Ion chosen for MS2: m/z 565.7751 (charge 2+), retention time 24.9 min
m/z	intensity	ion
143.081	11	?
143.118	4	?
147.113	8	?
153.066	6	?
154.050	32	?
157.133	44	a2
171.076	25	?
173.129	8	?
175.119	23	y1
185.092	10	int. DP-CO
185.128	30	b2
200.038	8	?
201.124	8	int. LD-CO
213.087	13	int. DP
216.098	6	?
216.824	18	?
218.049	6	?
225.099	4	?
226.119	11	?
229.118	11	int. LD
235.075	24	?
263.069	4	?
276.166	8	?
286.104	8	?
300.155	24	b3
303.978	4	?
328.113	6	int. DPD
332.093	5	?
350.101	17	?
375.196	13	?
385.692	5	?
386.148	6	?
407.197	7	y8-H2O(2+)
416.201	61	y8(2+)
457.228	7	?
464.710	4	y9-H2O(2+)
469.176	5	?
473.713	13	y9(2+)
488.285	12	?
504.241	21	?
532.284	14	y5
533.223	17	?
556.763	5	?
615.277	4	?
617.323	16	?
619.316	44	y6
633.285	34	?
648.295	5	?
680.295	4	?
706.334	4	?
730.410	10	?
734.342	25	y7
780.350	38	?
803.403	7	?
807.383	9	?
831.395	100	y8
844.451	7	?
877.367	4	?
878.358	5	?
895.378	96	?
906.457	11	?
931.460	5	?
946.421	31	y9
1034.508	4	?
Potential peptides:
1) ALDPDSGVNSR [very high]
Chemical formula: C45H75N15O19 | Calculated monoisotopic mass: 1129.5364 Da | Precursor mass error: -0.6 ppm | Precursor neutral mass: 1129.536 Da | Residues the ladder does not order: A1-L2, G7-S10

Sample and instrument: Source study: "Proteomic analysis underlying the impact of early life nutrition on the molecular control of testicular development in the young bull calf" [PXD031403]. The sample was prepared from Bos taurus. Experimental condition: material: testes parenchyma. Proteins were digested with trypsin. Precursors were fragmented using HCD; instrument: Q Exactive.